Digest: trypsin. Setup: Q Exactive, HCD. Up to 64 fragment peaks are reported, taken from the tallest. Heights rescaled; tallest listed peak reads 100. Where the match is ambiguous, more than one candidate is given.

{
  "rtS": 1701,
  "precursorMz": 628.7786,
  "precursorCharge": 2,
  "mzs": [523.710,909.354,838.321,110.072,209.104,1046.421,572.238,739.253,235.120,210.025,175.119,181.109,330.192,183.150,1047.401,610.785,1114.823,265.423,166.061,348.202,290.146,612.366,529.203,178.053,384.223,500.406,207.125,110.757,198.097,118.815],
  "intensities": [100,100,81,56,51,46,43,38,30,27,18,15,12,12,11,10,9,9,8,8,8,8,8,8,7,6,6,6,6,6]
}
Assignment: LPHAVC[Carbamidomethyl]C[Carbamidomethyl]EDR
Conf.: very strong
PTMs: carbamidomethylation on C6 and carbamidomethylation on C7
Mass error: -0.9 ppm
Share of listed intensity explained: 83%
Bond coverage: 7 of 9
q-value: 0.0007
Peptide ends: one end was not made by the enzyme
Marked peaks: 110.072: immonium H, 175.119: y1, 181.109: internal-HA-28, 183.150: a2, 207.125: internal-PH-28, 209.104: internal-HA, 235.120: internal-PH, 290.146: y2, 330.192: b3-18, 348.202: b3, 523.710: y8(2+), 572.238: y9(2+), 739.253: y5, 838.321: y6, 909.354: y7, 1046.421: y8